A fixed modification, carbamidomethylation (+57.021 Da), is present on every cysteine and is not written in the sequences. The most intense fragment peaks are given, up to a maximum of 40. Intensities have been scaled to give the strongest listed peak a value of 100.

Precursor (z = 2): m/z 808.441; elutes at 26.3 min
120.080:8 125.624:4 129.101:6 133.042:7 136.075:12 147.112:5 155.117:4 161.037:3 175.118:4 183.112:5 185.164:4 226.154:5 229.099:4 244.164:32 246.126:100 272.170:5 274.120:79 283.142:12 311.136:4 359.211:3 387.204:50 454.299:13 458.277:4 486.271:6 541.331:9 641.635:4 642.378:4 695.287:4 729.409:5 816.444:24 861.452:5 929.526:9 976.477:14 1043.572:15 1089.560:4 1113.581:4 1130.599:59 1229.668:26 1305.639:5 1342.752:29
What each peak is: 246.126 (a2); 274.120 (b2); 1130.599 (y11); 387.204 (b3); 244.164 (y2); 1342.752 (y13); 1229.668 (y12); 816.444 (y8); 1043.572 (y10); 454.299 (y4); 929.526 (y9); 541.331 (y5); 133.042 (a1); 486.271 (b4); 129.101 (y1-H2O); 729.409 (y7); 226.154 (y2-H2O); 147.112 (y1); 1113.581 (y11-NH3); 642.378 (y6); 458.277 (a4); 359.211 (a3)
Candidate: CILVSNLSSTSPIPK
How sure: very high, 99%
Other possibilities: none found
Mods: only the fixed ones
Elemental formula: C70H122N18O23S
Intensity explained: 82%
Bonds covered: 12 of 14
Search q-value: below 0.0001
Observed mass: 1614.867 Da
Order taken from the database: C1-I2, P12-I13

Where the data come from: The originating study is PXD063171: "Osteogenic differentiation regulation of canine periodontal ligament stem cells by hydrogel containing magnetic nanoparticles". Species: Canis lupus lupus. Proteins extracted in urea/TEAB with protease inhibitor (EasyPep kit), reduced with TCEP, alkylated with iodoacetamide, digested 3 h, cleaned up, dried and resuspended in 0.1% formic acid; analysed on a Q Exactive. Conditions of this sample: material: periodontal ligament stem cells. The digesting enzyme was trypsin. Mass spectrometer used: Q Exactive.